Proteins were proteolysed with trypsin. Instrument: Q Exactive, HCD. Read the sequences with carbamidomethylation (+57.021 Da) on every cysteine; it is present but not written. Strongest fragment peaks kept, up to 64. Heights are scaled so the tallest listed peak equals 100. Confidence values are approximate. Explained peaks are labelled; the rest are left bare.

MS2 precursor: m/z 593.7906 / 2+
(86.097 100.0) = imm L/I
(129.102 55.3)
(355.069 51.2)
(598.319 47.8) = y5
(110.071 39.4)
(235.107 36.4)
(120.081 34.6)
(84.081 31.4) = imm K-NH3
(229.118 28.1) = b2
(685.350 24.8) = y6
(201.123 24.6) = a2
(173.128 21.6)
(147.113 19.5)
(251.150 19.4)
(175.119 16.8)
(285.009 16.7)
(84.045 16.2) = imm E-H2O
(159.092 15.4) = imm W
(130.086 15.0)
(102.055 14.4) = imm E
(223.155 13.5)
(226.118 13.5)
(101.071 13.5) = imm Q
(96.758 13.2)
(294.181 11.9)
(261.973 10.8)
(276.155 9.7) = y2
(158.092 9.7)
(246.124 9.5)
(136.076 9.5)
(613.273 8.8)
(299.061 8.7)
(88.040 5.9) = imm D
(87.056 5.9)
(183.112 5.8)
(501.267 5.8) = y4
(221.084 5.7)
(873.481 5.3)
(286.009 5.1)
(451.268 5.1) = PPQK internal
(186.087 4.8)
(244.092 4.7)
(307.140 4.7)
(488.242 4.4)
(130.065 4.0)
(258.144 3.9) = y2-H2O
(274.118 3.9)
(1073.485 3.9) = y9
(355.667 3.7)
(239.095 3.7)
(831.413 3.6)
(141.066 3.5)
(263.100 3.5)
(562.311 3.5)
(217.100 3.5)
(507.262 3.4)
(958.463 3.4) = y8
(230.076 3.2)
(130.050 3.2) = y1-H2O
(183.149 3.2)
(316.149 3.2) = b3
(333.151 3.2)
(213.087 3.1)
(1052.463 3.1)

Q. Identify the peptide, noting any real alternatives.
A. IDSWSPPQKE [almost certain]